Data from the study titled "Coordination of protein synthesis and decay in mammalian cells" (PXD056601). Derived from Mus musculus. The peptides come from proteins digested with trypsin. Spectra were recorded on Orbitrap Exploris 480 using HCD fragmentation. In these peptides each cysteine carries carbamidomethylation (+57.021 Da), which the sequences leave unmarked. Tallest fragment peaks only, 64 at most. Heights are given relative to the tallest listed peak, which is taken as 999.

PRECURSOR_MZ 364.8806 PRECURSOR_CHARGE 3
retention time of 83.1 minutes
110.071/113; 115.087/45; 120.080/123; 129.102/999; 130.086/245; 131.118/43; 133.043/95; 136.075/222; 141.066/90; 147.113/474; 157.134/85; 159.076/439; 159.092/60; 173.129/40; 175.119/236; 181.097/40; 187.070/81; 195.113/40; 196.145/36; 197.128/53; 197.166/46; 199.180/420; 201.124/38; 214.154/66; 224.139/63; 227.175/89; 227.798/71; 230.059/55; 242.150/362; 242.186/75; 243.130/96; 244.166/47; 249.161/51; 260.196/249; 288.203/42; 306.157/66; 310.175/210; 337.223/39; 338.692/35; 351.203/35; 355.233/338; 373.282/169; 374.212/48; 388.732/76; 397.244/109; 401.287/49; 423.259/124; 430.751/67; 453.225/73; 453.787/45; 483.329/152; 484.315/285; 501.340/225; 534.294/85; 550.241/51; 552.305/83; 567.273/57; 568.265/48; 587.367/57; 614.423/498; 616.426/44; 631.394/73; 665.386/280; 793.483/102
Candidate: DALKLELYK
Estimated confidence: 0.99
Bonds covered: 7 of 8
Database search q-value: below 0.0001
Source protein: Golgin subfamily A member 2 (Golga2, Q921M4)
Residues: 294-302
Organism: Mus musculus
Measured neutral mass: 1091.620 Da
Peak identities:
| m/z | ion |
|---|---|
| 129.102 | y(1)-H2O |
| 147.113 | y(1) |
| 159.076 | a(2) |
| 484.315 | int. LKLE |
| 665.386 | y(5) |
| 130.086 | y(1)-NH3 |
| 136.075 | imm. Y |
| 310.175 | y(2) |
| 423.259 | y(3) |
| 397.244 | y(6)++ |
| 793.483 | y(6) |
| 534.294 | y(4)-H2O |
| 552.305 | y(4) |
| 187.070 | b(2) |
| 388.732 | y(6)-NH3++ |
| 453.787 | y(7)++ |